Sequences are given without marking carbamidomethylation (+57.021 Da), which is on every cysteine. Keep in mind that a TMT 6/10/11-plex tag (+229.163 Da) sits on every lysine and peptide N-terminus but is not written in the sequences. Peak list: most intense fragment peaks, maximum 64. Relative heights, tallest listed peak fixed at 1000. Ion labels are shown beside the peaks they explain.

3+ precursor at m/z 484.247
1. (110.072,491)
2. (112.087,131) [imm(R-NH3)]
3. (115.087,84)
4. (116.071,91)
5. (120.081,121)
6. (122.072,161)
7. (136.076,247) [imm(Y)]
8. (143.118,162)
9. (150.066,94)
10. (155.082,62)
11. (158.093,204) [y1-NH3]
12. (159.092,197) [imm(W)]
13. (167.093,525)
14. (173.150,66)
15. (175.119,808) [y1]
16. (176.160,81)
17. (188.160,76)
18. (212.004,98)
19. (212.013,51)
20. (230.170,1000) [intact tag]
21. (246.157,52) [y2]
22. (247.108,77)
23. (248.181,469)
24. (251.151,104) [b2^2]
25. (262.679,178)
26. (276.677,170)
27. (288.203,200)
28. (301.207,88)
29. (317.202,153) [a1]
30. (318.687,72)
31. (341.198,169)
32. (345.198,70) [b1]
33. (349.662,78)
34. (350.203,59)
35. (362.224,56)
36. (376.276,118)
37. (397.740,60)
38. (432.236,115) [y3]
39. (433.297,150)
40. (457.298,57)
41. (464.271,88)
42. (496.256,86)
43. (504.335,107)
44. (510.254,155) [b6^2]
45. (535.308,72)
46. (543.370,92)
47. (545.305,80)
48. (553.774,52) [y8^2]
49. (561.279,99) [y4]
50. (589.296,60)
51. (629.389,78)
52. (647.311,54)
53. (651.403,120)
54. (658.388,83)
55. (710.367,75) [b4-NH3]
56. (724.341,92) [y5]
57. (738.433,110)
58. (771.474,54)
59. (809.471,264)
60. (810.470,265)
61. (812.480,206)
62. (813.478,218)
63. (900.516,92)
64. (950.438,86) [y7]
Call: DRPEYEWAR (99%)
Modified residues: only the fixed ones; Chemical formula: C62[13C]4H96N17[15N]O19; Matched intensity: 37%; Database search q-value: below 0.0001; Residues the ladder does not order: P3-E4

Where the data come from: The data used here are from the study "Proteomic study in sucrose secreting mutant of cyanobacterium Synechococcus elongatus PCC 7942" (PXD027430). Origin (species): Synechococcus elongatus PCC 7942 = FACHB-805. Sample conditions: strain: PCC 7942. The digest was prepared with trypsin. The mass spectrometer used for acquisition was Q Exactive HF.